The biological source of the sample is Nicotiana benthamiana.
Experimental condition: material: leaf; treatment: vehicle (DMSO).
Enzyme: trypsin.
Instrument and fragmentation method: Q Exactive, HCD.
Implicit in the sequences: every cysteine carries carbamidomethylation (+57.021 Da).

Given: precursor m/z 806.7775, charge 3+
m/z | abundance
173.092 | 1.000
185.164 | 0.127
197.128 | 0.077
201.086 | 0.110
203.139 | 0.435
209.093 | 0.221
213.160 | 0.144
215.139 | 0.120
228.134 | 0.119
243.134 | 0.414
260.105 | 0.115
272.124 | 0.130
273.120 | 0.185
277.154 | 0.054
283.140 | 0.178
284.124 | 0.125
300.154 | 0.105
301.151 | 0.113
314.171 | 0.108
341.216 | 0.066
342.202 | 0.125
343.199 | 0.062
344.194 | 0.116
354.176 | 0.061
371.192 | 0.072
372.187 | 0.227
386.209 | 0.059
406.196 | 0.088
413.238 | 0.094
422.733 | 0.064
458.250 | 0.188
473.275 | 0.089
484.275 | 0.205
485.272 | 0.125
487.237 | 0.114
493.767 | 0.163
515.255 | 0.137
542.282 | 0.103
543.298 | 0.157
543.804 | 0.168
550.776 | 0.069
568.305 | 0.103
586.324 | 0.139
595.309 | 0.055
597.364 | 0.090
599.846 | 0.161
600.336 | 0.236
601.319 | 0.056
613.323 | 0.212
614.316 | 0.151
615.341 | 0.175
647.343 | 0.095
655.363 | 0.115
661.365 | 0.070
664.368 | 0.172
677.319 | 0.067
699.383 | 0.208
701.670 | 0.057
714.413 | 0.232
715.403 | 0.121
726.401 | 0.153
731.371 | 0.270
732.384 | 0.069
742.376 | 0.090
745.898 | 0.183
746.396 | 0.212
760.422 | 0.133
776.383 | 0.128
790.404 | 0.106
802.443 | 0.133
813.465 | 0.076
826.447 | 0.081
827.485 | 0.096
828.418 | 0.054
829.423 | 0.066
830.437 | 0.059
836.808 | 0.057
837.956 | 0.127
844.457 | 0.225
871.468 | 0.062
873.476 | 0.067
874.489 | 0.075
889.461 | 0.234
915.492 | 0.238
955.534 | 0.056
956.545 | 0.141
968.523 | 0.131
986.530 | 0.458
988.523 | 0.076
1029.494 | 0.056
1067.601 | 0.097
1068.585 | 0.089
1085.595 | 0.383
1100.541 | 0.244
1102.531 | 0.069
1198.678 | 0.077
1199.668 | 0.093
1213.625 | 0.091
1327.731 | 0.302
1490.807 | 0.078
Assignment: VGSGAPVYLAAVLEYLAAEVLELA
ID confidence: very strong
Modified residues: none; Monoisotopic mass: 2417.3094 Da; Explained intensity: 32%; Cleavages seen: 11 of 23; Peptide ends: one end was not made by the enzyme; Order not fixed by the main ion series: V1-G4, P6-V7, Y15-E22, L23-A24
Interpreted peaks: 986.530 = b11, 203.139 = y2, 1085.595 = b12, 1327.731 = b14, 731.371 = b8, 915.492 = b10, 372.187 = b5, 844.457 = b9, 273.120 = internal-GSGA, 283.140 = b4-H2O, 726.401 = y7-H2O, 968.523 = b11-H2O, 272.124 = internal-AAE, 342.202 = internal-VLE, 344.194 = a5, 655.363 = y6-H2O, 301.151 = b4, 314.171 = y3-H2O, 300.154 = internal-AEV, 568.305 = b7, 413.238 = internal-AVLE, 473.275 = internal-PVYL, 406.196 = internal-LEY, 826.447 = b9-H2O, 1198.678 = b13, 371.192 = internal-AAEV, 354.176 = b5-H2O